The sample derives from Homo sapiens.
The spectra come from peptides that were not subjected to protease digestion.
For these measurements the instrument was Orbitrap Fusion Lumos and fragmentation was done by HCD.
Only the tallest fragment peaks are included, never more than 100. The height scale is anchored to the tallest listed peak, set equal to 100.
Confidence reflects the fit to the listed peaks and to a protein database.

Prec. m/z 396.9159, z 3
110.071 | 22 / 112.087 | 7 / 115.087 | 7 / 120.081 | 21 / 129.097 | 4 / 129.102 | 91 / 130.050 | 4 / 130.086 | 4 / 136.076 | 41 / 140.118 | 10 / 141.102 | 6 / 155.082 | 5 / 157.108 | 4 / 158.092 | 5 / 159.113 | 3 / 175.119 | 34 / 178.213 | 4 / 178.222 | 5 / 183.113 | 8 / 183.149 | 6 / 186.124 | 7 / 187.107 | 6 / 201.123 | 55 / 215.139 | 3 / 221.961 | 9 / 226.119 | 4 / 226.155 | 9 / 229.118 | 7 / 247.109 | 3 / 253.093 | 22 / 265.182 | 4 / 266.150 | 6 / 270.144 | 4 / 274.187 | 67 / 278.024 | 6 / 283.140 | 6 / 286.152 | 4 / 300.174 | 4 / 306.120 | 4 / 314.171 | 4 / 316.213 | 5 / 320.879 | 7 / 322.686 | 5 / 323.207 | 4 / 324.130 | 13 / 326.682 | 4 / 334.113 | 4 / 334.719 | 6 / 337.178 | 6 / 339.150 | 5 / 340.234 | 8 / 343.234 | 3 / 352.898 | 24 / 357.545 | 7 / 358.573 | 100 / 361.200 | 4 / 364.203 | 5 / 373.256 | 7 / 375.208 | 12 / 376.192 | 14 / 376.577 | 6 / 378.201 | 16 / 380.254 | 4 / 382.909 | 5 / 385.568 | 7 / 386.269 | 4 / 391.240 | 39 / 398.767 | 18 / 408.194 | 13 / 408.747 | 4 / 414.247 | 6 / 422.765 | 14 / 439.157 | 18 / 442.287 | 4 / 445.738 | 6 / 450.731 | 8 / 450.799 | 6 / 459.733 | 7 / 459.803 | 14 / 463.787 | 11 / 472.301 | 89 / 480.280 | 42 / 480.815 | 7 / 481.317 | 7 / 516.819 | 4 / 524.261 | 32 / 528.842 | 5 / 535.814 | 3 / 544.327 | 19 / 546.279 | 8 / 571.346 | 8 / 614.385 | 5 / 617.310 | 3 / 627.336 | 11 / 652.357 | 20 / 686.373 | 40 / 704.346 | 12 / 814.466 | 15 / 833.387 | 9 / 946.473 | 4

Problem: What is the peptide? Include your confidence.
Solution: DLFKRRVVR - 99%

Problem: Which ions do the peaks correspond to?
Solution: 175.119 y1, 274.187 y2, 373.256 y3, 265.182 y4++, 343.234 y5++, 480.815 y7++, 320.879 y7+++, 358.573 y8+++, 229.118 b2, 408.747 b6++, 157.108 y1-H2O, 158.092 y1-NH3, 334.719 y5-NH3++, 398.767 y6-NH3++, 472.301 y7-NH3++, 528.842 y8-NH3++, 201.123 a2, 391.240 parent-NH3+++, 112.087 imm R-NH3, 120.081 imm F, 481.317 y7++ 13C
Apparently also in the isolation window: DAHDPKYWR, charge 3, m/z 396.53; its peaks: 324.130 b3, 361.200 y2, 439.157 b4, 524.261 y3, 652.357 y4